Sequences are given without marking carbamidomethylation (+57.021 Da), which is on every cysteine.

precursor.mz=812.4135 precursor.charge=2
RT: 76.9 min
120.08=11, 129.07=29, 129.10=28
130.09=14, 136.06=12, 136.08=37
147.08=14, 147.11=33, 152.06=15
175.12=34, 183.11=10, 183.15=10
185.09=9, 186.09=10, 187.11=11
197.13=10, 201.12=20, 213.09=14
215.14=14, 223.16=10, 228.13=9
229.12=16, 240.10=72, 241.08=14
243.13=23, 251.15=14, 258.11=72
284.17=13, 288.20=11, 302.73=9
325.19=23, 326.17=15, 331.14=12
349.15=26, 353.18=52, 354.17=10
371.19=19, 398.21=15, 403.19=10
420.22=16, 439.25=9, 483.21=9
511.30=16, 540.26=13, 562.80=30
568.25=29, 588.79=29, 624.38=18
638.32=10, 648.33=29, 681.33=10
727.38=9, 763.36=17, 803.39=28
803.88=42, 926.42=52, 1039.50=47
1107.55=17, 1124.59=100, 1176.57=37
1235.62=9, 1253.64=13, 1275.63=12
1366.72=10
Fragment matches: 129.10 (y1-H2O) | 130.09 (y1-NH3) | 147.11 (y1) | 187.11 (int SV) | 215.14 (int LE-CO) | 228.13 (int LN) | 240.10 (b2-H2O) | 241.08 (b2-NH3) | 243.13 (int LE) | 258.11 (b2) | 284.17 (y2) | 353.18 (b3-H2O) | 354.17 (b3-NH3) | 371.19 (b3) | 398.21 (y3) | 483.21 (b4-NH3) | 511.30 (y4) | 562.80 (y10 2+) | 624.38 (y5) | 1107.55 (y10-NH3) | 1124.59 (y10) | 1235.62 (y11-H2O) | 1253.64 (y11) | 1366.72 (y12)
Assignment: EQLEPGCSVLLNHK (firm)
Modifications: only the fixed ones | Molecular formula: C69H114N20O23S | Theoretical neutral mass: 1622.8086 Da | Bond coverage: 8 of 13 | Measured neutral mass: 1622.812 Da
Apparently also in the isolation window: QGYVHLYDVESGTR/2 at m/z 812.39, with 175.12 (y1) | 186.09 (b2) | 349.15 (b3) | 420.22 (y4) | 648.33 (y6) | 763.36 (y7) | 926.42 (y8) | 1039.50 (y9) | 1176.57 (y10) | 1275.63 (y11)

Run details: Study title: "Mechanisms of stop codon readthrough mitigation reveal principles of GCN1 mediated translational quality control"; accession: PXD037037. The study's record names Caenorhabditis elegans and Homo sapiens. The proteins were cleaved with trypsin. Instrument used: Q Exactive HF. Fragmentation used: HCD.